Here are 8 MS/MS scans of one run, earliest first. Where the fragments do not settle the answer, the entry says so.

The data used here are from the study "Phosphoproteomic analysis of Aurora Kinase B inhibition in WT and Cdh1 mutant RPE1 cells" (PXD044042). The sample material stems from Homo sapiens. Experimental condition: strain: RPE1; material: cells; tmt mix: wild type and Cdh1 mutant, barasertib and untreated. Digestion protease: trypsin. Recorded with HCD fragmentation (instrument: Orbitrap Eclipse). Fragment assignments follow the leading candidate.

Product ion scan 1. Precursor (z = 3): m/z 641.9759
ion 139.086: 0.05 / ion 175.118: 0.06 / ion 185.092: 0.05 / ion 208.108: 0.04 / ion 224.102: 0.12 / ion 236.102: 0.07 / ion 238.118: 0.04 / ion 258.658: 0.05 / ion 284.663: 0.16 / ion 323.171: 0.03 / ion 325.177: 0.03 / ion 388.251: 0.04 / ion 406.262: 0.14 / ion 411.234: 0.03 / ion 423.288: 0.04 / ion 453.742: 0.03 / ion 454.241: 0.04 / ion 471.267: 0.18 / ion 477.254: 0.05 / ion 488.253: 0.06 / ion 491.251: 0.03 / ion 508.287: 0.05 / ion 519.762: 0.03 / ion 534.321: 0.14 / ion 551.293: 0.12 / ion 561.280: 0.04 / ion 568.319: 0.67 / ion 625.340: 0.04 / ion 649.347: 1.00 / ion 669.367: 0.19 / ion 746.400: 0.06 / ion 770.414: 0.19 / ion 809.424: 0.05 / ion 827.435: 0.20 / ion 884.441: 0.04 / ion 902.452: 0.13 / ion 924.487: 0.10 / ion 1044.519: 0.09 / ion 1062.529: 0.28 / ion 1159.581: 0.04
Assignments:
* 175.118 = y1
* 185.092 = PS internal
* 284.663 = y5 2+
* 323.171 = PPQ internal
* 406.262 = b1
* 453.742 = y9-H2O 2+
* 454.241 = y4-NH3
* 471.267 = y4
* 534.321 = b2
* 551.293 = y5-NH3
* 568.319 = y5
* 649.347 = b3
* 669.367 = y6
* 746.400 = b4
* 770.414 = y7
* 809.424 = y8-H2O
* 827.435 = y8
* 902.452 = b6-H3PO4
* 924.487 = y9
Candidates:
  (+304.21)-TQDPSS(+79.97)PGTTPPQAR | 0.80
  (+304.21)-TQDPS(+79.97)SPGTTPPQAR | 0.15
From protein: Chromatin assembly factor 1 subunit B (CHAF1B, Q13112)

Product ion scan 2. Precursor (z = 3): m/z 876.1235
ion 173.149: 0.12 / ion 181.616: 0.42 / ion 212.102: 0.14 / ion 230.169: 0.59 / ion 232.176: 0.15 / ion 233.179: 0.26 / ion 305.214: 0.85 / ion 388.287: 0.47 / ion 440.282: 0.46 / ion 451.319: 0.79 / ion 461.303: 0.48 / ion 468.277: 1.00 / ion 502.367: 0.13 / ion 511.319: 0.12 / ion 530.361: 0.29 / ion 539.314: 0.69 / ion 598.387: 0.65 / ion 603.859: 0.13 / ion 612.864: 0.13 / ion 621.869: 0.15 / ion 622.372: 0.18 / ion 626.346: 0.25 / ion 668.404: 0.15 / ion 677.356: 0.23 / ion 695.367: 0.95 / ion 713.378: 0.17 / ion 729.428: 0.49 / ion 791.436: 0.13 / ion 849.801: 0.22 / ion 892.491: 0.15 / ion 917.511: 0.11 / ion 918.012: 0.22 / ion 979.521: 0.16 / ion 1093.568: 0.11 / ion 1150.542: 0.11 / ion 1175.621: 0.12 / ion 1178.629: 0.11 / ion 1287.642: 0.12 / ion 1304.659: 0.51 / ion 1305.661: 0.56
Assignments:
* 212.102 = PN internal
* 305.214 = cleaved tag
* 440.282 = a1
* 451.319 = y1
* 468.277 = b1
* 502.367 = PK(+304.21)-CO internal
* 511.319 = a2
* 530.361 = PK(+304.21) internal
* 539.314 = b2
* 598.387 = y2
* 612.864 = b6-H3PO4 2+
* 626.346 = b3
* 695.367 = b4-H3PO4
* 729.428 = y3
* 892.491 = y4
* 917.511 = y10 2+
* 918.012 = y10 2+ isotope
* 979.521 = y5
* 1093.568 = y6
* 1287.642 = y8-NH3
* 1304.659 = y8
* 1305.661 = b6-NH3
Candidates:
  (+304.21)-YASS(+79.97)PK(+304.21)PNNSYMFK(+304.21) | 0.99
Molecular formula: C98[13C]21H184N21[15N]6O34PS; Calculated monoisotopic mass: 2625.3484 Da; Share of listed intensity explained: 68%; From protein: Glucocorticoid-induced transcript 1 protein (GLCCI1, Q86VQ1)

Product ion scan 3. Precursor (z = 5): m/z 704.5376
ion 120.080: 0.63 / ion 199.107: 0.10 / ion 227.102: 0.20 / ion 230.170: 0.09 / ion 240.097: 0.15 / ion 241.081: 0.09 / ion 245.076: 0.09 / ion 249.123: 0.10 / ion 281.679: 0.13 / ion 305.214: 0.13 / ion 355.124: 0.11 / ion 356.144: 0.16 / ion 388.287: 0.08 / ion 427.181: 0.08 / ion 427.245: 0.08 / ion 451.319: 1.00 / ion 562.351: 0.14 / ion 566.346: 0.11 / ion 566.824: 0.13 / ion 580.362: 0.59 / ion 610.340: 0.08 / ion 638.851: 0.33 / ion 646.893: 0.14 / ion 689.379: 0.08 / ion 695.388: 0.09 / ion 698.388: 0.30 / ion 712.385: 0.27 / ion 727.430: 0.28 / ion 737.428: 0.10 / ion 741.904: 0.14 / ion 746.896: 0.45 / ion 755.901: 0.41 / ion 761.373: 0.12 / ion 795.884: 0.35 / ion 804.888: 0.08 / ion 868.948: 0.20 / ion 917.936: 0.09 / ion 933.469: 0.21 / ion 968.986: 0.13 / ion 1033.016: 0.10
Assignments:
* 120.080 = Imm-F
* 199.107 = PE-CO internal
* 227.102 = PE internal
* 245.076 = DE internal
* 281.679 = y2-H2O 2+
* 305.214 = cleaved tag
* 356.144 = PEE internal
* 427.181 = PEEA internal
* 427.245 = b5 2+
* 451.319 = y1
* 562.351 = y2-H2O
* 566.824 = b8-H3PO4 2+
* 580.362 = y2
* 610.340 = b9-H3PO4 2+
* 638.851 = b10-H3PO4 2+
* 712.385 = b11-H3PO4 2+
* 727.430 = y3
* 755.901 = b12-H3PO4 2+
* 761.373 = b11 2+
* 795.884 = b12-H2O 2+
* 804.888 = b12 2+
* 868.948 = b14-H3PO4 2+
* 917.936 = b14 2+
* 933.469 = b15-H3PO4 2+
* 968.986 = b16-H3PO4 2+
* 1033.016 = b17-H3PO4 2+
Candidates:
  (+304.21)-SFGTRPLS(+79.97)SGFSPEEAQQQDEEFEK(+304.21) | 0.65
  (+304.21)-S(+79.97)FGTRPLSSGFSPEEAQQQDEEFEK(+304.21) | 0.20
  (+304.21)-SFGT(+79.97)RPLSSGFSPEEAQQQDEEFEK(+304.21) | 0.05
  (+304.21)-SFGTRPLSS(+79.97)GFSPEEAQQQDEEFEK(+304.21) | 0.05
From protein: 182 kDa tankyrase-1-binding protein (TNKS1BP1, Q9C0C2)

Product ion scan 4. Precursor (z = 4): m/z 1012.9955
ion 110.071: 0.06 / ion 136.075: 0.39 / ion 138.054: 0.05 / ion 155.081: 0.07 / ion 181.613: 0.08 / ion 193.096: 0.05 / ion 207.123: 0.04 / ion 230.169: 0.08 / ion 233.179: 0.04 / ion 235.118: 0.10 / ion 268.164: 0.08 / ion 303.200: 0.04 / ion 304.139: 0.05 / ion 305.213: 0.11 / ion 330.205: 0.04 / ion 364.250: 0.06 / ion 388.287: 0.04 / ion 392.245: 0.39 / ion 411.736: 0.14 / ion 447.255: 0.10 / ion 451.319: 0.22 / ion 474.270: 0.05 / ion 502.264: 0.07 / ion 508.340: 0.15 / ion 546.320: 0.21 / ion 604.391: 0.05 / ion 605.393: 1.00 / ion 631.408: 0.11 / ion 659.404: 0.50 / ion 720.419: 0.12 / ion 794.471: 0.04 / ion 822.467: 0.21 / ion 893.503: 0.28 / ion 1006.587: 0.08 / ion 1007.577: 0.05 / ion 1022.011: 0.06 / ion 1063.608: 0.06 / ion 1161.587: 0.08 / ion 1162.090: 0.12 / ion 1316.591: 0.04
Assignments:
* 110.071 = Imm-H
* 136.075 = Imm-Y
* 155.081 = PG internal
* 207.123 = PH-CO internal
* 235.118 = PH internal
* 268.164 = PGL internal
* 303.200 = y3 2+
* 305.213 = cleaved tag
* 364.250 = a1
* 392.245 = b1
* 451.319 = y1
* 502.264 = PGLYA internal
* 508.340 = y2
* 546.320 = b3
* 605.393 = y3
* 631.408 = a4
* 659.404 = b4
* 720.419 = y4
* 794.471 = a5
* 822.467 = b5
* 893.503 = b6
* 1006.587 = b7
* 1007.577 = y7
* 1022.011 = b15 2+
* 1063.608 = b8
* 1161.587 = b18-H3PO4 2+
* 1162.090 = b18-H3PO4 2+ isotope
Candidates:
  (+304.21)-SPGLYAIGYEEC(+57.02)IERPLS(+79.97)PHMEQSSLDPGK(+304.21) | 0.85
Molecular formula: C162[13C]14H277N40[15N]4O58PS2; Calculated monoisotopic mass: 4047.9609 Da; Share of listed intensity explained: 85%; From protein: Myb/SANT-like DNA-binding domain-containing protein 2 (MSANTD2, Q6P1R3)

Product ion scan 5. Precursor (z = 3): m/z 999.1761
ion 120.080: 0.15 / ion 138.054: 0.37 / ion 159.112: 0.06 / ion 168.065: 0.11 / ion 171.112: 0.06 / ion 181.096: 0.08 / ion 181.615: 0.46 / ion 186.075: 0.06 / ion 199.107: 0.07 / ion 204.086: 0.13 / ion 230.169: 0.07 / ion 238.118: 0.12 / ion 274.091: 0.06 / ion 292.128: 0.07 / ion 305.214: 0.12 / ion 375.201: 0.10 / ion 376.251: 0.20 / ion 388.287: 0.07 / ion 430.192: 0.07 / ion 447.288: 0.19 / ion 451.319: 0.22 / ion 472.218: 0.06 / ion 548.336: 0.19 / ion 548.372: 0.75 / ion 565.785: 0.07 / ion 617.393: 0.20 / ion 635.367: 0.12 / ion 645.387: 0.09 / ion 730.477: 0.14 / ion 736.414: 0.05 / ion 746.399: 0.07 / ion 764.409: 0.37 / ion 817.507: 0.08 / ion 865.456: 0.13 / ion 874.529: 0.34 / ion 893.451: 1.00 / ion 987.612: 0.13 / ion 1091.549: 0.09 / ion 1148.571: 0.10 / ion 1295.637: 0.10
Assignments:
* 120.080 = Imm-F
* 171.112 = LG internal
* 181.096 = PT-H2O internal
* 199.107 = PT internal
* 292.128 = GFS internal
* 305.214 = cleaved tag
* 376.251 = b1
* 430.192 = DSNL internal
* 447.288 = b2
* 451.319 = y1
* 548.336 = b3
* 548.372 = y2
* 617.393 = y3-H3PO4
* 635.367 = b4
* 730.477 = y4-H3PO4
* 736.414 = a5
* 746.399 = b5-H2O
* 764.409 = b5
* 817.507 = y5-H3PO4
* 865.456 = a6
* 874.529 = y6-H3PO4
* 893.451 = b6
* 987.612 = y7-H3PO4
* 1091.549 = b8
* 1148.571 = b9
* 1295.637 = b10
Candidates:
  (+304.21)-AATSEEPTGFSVDSNLLGSLS(+79.97)PK(+304.21) | 0.99
Molecular formula: C115[13C]14H210N27[15N]4O47P; Calculated monoisotopic mass: 2994.5084 Da; Share of listed intensity explained: 73%; From protein: Rho guanine nucleotide exchange factor 17 (ARHGEF17, Q96PE2)

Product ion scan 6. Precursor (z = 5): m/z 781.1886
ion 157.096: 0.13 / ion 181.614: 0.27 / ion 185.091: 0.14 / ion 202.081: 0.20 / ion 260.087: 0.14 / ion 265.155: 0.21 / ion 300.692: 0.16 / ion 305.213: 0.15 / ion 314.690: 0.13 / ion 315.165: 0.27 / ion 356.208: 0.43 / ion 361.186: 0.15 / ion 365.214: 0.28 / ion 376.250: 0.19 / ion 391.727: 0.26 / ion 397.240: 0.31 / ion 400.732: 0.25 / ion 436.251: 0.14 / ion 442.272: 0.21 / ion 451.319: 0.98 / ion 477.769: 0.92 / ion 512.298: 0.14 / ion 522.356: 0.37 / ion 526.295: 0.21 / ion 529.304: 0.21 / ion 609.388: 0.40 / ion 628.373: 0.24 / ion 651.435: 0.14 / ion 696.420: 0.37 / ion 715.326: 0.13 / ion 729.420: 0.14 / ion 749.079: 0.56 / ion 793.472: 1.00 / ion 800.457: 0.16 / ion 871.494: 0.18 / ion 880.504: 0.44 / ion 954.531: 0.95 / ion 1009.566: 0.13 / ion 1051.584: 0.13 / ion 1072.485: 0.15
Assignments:
* 157.096 = SP-CO internal
* 185.091 = SP internal
* 202.081 = SN internal
* 260.087 = SGD internal
* 265.155 = b2 2+
* 305.213 = cleaved tag
* 314.690 = b3 2+
* 315.165 = LSN internal
* 356.208 = b4-H2O 2+
* 365.214 = b4 2+
* 391.727 = b5-H2O 2+
* 397.240 = y5 2+
* 400.732 = b5 2+
* 436.251 = b6 2+
* 442.272 = b1
* 451.319 = y1
* 477.769 = b7-H3PO4 2+
* 522.356 = y2
* 526.295 = b8-H3PO4 2+
* 529.304 = b2
* 609.388 = y3
* 628.373 = b3
* 696.420 = y4
* 729.420 = b4
* 793.472 = y5
* 800.457 = b5
* 871.494 = b6
* 880.504 = y6
* 954.531 = b7-H3PO4
* 1051.584 = b8-H3PO4
Candidates:
  (+304.21)-HSVTAAT(+79.97)PPPS(+79.97)PTSGESGDLLSNLLQSPSSAK(+304.21) | 0.55
  (+304.21)-HSVTAAT(+79.97)PPPSPTS(+79.97)GESGDLLSNLLQSPSSAK(+304.21) | 0.10
  (+304.21)-HSVTAAT(+79.97)PPPSPTSGES(+79.97)GDLLSNLLQSPSSAK(+304.21) | 0.10
  (+304.21)-HSVTAAT(+79.97)PPPSPTSGESGDLLS(+79.97)NLLQSPSSAK(+304.21) | 0.10

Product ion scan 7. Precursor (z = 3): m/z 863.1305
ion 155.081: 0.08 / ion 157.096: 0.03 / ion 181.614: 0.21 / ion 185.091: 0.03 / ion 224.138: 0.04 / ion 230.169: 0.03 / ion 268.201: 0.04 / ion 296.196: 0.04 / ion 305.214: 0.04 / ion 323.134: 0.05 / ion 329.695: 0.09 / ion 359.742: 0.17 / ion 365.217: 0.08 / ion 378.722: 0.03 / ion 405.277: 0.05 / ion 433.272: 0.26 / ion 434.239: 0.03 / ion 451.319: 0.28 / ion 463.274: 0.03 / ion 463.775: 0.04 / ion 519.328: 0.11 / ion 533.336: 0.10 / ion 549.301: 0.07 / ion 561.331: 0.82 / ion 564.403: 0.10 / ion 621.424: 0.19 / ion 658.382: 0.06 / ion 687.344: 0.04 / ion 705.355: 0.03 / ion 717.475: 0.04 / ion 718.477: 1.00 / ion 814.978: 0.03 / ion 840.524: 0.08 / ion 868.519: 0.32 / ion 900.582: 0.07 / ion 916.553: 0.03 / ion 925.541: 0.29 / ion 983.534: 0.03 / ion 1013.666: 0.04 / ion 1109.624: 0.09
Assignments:
* 155.081 = GP internal
* 157.096 = PS-CO internal
* 185.091 = PS internal
* 305.214 = cleaved tag
* 359.742 = y4 2+
* 365.217 = PPLG internal
* 405.277 = a1
* 433.272 = b1
* 451.319 = y1
* 533.336 = a2
* 549.301 = PPLGPS internal
* 561.331 = b2
* 564.403 = y2
* 621.424 = y3
* 658.382 = b3
* 718.477 = y4
* 840.524 = a5
* 868.519 = b5
* 900.582 = y6-H3PO4
* 925.541 = b6
* 1013.666 = y7-H3PO4
* 1109.624 = b8
Candidates:
  (+304.21)-QQPPLGPSSS(+79.97)LLS(+79.97)LPGLK(+304.21) | 0.50
  (+304.21)-QQPPLGPSS(+79.97)SLLS(+79.97)LPGLK(+304.21) | 0.40
From protein: TBC1 domain family member 10B (TBC1D10B, Q4KMP7)

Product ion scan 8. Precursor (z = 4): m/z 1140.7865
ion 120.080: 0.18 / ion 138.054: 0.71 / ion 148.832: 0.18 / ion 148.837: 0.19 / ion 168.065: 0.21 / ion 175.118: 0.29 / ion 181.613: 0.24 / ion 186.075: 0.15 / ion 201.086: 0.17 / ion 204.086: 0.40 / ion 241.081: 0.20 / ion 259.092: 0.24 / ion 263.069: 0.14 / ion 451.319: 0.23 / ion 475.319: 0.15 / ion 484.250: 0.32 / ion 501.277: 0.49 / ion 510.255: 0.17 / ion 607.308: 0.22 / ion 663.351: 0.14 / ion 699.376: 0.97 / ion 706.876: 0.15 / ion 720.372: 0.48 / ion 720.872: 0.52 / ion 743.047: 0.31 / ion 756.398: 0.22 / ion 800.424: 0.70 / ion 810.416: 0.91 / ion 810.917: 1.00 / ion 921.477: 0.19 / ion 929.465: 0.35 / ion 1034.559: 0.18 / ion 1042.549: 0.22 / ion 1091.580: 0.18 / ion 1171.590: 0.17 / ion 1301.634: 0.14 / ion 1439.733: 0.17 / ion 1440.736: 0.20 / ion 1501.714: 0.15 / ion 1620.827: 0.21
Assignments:
* 120.080 = Imm-F
* 175.118 = y1
* 201.086 = AE internal
* 241.081 = EE-H2O internal
* 259.092 = EE internal
* 263.069 = DM(+15.99) internal
* 475.319 = b2
* 484.250 = y4-NH3
* 501.277 = y4
* 510.255 = PPSLD internal
* 607.308 = PPPSLD internal
* 663.351 = b10 2+
* 699.376 = y6
* 720.372 = b11 2+
* 720.872 = b11 2+ isotope
* 800.424 = y7
* 810.416 = b13-H3PO4 2+
* 810.917 = b13-H3PO4 2+ isotope
* 921.477 = b6
* 929.465 = y8
* 1034.559 = b7
* 1042.549 = y9
* 1091.580 = b8
* 1171.590 = y10
* 1439.733 = b11
* 1440.736 = b11 isotope
Candidates:
  (+304.21)-GLGC(+57.02)QTLGPHNPT(+79.97)PPPSLDM(+15.99)FAEELAEEELETPTPTQR | 0.85
Molecular formula: C187[13C]7H305N48[15N]2O70PS2; Calculated monoisotopic mass: 4559.1198 Da; Share of listed intensity explained: 72%; From protein: CD2 antigen cytoplasmic tail-binding protein 2 (CD2BP2, O95400)